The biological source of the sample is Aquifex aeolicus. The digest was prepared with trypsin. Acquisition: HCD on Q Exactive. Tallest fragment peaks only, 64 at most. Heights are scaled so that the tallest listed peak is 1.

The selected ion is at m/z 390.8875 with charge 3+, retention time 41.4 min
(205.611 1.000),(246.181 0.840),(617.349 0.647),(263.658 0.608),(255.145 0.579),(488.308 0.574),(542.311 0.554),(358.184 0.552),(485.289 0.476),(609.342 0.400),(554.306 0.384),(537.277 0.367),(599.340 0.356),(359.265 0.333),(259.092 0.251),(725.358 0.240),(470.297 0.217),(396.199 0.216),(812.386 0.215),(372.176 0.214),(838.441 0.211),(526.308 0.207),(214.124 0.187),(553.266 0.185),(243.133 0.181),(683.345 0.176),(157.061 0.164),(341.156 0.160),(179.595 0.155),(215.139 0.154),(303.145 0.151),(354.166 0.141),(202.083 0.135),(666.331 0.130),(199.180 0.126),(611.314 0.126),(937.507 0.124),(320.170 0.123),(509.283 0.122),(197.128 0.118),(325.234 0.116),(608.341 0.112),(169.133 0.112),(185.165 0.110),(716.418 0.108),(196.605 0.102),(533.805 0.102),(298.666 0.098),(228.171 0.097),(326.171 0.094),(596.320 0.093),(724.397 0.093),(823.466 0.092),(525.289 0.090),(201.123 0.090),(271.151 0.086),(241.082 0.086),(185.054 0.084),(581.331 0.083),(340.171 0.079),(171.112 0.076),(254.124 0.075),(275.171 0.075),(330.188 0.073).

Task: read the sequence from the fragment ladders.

Precursor: m/z 390.8875; charge: 3+; neutral mass: 1169.641 Da.

The y series goes from the C-terminus, and its starting value is water plus a proton (19.018):
y2 246.181: +227.163 = a gap that could be K + V
y3 359.265: +113.084 = L/I
y4 488.308: +129.043 = E
y5 617.349: +129.041 = E
y6 716.418: +99.069 = V
From the last y ion to the whole peptide (MH+): 454.23 = a stretch of undetermined residues

b series (read from the N-terminus; start 1.007, a proton):
b2 202.083: +201.076 = a gap that could be N + S
b3 358.184: +156.101 = R
b5 554.306: +196.122 = a gap that could be P + V
b6 683.345: +129.039 = E
b7 812.386: +129.041 = E
Last b -> MH+ - H2O (whole peptide): 340.25 = a stretch of undetermined residues

From b 358.184, y 716.418 and the neutral mass: 97.05 = P

Putting the steps together: {201.076}RPVEEL{227.163}. This is not a full sequence. Read L as L or I.

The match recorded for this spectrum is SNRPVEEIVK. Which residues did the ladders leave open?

Gap 201.076 -> SN (201.075)
Gap 227.163 -> VK (227.163)
Peptide mass: 1169.640 Da (calculated).

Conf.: 99%
Peak identities:
- 246.18: y2
- 617.35: y5
- 488.31: y4
- 542.31: y9++
- 358.18: b3
- 485.29: y8++
- 554.31: b5
- 537.28: b5-NH3
- 599.34: y5-H2O
- 359.27: y3
- 259.09: internal EE
- 470.30: y4-H2O
- 812.39: b7
- 372.18: internal EEI
- 526.31: a5
- 243.13: internal EI
- 683.35: b6
- 341.16: b3-NH3
- 179.60: b3++
- 215.14: internal EI-CO
- 354.17: internal EEI-H2O
- 202.08: b2
- 197.13: internal PV
- 169.13: internal PV-CO
- 716.42: y6
- 228.17: y2-H2O
- 326.17: internal PVE
- 271.15: internal NR
- 241.08: internal EE-H2O
- 185.05: b2-NH3
- 340.17: b3-H2O
- 330.19: a3